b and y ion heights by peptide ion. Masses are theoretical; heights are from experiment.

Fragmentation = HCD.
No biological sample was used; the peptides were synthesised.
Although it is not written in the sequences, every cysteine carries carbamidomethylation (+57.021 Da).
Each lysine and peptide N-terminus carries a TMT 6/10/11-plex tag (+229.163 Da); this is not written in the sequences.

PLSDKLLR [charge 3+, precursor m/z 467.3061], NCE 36
175.119 100 y1
288.203 5 y2
327.223 2 b1
379.776 83 y4++
401.287 5 y3
437.290 5 y5++
440.307 12 b2
480.806 9 y6++
500.316 88 b5++
527.339 7 b3
537.348 7 y7++
556.858 81 b6++
613.400 60 b7++
642.366 45 b4
758.545 3 y4
873.572 2 y5
960.604 5 y6
1073.688 5 y7

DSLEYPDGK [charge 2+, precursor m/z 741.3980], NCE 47
345.197 81 b1
376.276 14 y1
432.229 100 b2
433.297 93 y2
545.313 59 b3
548.324 10 y3
645.377 38 y4
674.356 82 b4
808.440 8 y5
837.419 9 b5
1049.499 3 b7
1137.599 2 y8

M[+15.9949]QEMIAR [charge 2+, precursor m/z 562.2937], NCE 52
175.119 100 y1
246.156 13 y2
359.240 6 y3
377.206 5 b1
490.281 22 y4
505.264 6 b2
619.323 7 y5
634.307 8 b3
747.382 10 y6
765.347 2 b4

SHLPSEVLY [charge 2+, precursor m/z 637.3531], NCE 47
182.081 3 y1
295.165 1 y2
317.202 25 b1
332.703 2 b4++
376.219 2 b5++
454.261 100 b2
567.345 49 b3
751.430 2 b5
880.473 2 b6

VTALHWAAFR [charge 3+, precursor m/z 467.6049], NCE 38
175.119 24 y1
322.187 4 y2
329.239 15 b1
376.237 8 b5++
393.224 16 y3
394.204 8 y6++
430.286 33 b2
464.262 57 y4
469.276 3 b6++
501.323 100 b3
504.795 4 b7++
540.314 1 b8++
614.407 73 b4
650.341 63 y5
751.466 5 b5
787.400 8 y6
900.484 1 y7